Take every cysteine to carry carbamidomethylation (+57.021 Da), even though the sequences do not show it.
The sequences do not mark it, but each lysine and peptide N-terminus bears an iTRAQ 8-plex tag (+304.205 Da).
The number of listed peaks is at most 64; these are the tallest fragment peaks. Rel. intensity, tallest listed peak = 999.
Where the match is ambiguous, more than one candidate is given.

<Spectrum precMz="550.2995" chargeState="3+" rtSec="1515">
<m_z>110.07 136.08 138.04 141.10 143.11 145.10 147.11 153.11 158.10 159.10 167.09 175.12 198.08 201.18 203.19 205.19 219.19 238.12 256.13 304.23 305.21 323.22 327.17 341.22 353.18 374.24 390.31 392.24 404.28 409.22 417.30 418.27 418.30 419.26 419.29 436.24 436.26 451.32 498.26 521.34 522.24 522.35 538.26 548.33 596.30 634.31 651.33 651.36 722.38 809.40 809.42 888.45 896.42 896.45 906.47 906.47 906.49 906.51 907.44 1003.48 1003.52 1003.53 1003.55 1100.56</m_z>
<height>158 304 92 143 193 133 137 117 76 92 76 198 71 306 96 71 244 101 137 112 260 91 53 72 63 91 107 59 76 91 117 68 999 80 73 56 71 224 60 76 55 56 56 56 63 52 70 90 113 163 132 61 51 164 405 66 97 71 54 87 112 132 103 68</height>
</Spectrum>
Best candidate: LMPPPSAIEYAR
Match confidence: 0.99
Formula: C68[13C]7H121N18[15N]O20S
Precursor error: -11.8 ppm
Share of listed intensity explained: 42%
Bonds covered: 9 of 11
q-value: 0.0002
Species: Arachis hypogaea
Order taken from the database: A7-I8, Y10-A11
Peak labels:
m/z 136.08: immonium Y
m/z 175.12: y1
m/z 238.12: int PSA-H2O
m/z 256.13: int PSA
m/z 305.21: intact tag
m/z 353.18: y6-NH3 2+
m/z 390.31: a1
m/z 409.22: y3
m/z 418.30: b1
m/z 498.26: int PSAIE
m/z 521.34: a2
m/z 538.26: y4
m/z 634.31: y5-NH3
m/z 722.38: y6
m/z 809.42: y7
m/z 888.45: y8-H2O
m/z 906.47: y8
m/z 1003.52: y9
m/z 1100.56: y10

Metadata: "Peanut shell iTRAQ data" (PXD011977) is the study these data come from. The sample under study is from Arachis hypogaea. Sample details: run type: fraction series; material: shell; extract: high-pH reversed-phase peptide fraction; itraq channels: mixed treatment conditions. Digested with trypsin. MS used: TripleTOF 5600.